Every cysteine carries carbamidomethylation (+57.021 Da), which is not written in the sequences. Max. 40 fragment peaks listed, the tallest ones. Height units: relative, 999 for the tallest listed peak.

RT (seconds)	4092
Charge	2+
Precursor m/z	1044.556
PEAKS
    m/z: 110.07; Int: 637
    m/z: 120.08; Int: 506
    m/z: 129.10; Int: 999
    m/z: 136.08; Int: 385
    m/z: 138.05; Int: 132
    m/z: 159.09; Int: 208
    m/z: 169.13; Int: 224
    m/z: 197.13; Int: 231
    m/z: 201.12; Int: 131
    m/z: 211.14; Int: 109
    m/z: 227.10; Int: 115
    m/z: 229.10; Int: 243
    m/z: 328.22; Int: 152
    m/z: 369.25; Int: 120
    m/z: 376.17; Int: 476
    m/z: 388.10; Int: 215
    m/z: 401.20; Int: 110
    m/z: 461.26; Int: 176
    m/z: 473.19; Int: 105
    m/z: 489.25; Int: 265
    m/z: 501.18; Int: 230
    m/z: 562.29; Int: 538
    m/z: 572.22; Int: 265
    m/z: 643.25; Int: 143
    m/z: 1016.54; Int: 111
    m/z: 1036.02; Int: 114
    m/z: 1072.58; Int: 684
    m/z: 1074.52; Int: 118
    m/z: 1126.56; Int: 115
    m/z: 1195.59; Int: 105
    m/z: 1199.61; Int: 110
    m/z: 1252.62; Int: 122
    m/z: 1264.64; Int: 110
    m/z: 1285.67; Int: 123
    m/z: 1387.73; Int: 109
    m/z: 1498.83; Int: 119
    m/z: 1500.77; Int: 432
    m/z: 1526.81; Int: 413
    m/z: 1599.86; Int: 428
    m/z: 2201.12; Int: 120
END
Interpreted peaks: {"y5": 562.29, "y10": 1072.58, "y12 +NV": 1285.67, "y14 +NT": 1500.77, "y15 +V": 1599.86, "b2 +PM": 229.10, "b3 +F": 376.17, "b4 +I": 489.25, "b9": 1016.54, "b14": 1526.81, "a4": 461.26, "a14": 1498.83, "prec-NH3++": 1036.02, "VP-CO internal": 169.13, "VP internal": 197.13, "PE internal": 227.10, "immonium F": 120.08}
Best hit: PMFIVNTNVPRASVPEGFL, high, 90%
Mods: none
Molecular formula: C96H150N24O26S
Monoisotopic mass: 2087.0874 Da
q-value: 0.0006
Order not shown by the fragments: P1-M2, N6-T7, N8-V9, P10-V14, P15-L19

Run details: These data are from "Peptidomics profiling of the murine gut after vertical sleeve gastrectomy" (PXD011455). The sample was obtained from Mus musculus. Recorded for this sample: extract: 80% acetonitrile supernatant, HLB solid phase extraction, reduced and alkylated peptides. The peptides were measured without protease digestion. MS used: Q Exactive.